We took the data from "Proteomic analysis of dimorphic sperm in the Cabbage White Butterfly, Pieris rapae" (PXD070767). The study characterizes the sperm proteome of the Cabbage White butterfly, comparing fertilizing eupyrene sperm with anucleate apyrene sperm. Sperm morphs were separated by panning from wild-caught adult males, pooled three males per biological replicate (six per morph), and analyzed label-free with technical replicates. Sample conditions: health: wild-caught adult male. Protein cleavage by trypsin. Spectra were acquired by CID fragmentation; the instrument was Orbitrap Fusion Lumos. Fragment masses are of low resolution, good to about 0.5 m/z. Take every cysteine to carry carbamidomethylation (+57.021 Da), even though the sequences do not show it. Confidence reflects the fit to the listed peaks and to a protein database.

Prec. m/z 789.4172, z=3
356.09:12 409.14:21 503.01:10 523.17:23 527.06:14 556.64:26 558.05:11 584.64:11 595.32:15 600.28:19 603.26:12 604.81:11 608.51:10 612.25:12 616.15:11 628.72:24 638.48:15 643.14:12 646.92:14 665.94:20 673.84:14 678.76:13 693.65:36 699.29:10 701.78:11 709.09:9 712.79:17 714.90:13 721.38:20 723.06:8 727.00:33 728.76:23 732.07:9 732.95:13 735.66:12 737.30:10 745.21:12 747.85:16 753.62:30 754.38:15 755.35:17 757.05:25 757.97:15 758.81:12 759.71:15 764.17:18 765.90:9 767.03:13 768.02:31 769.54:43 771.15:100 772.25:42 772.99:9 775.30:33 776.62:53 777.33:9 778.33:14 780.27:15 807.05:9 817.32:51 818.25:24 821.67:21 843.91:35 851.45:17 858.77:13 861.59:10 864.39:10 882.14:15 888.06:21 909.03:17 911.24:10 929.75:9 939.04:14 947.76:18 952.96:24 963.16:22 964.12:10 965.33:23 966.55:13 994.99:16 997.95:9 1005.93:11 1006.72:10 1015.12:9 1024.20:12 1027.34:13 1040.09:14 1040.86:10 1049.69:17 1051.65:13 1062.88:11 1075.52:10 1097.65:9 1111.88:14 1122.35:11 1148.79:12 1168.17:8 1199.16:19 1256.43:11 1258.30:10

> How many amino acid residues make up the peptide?
21 residues in total.

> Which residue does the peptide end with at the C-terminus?
Lysine (K).

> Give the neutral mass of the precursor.
2365.230 Da = 3 × (m/z − 1.00728).

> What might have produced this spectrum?
ELIAANNVIIFGFFPDQTTQK
How sure: 99%
Other candidates: none in contention

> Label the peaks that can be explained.
356.09  b(3)
612.25  b(6)
714.90  y(12)^2+
771.15  y(13)^2+
775.30  b(14)^2+
817.32  y(7)
818.25  y(7) M+1
1005.93  y(18)^2+
1051.65  b(10)
1062.88  y(19)^2+

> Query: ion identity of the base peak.
The ion at m/z 771.15 is y(13)^2+, corresponding to the last 13 residues (IIFGFFPDQTTQK), charge 2+.

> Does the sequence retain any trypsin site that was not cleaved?
It has none.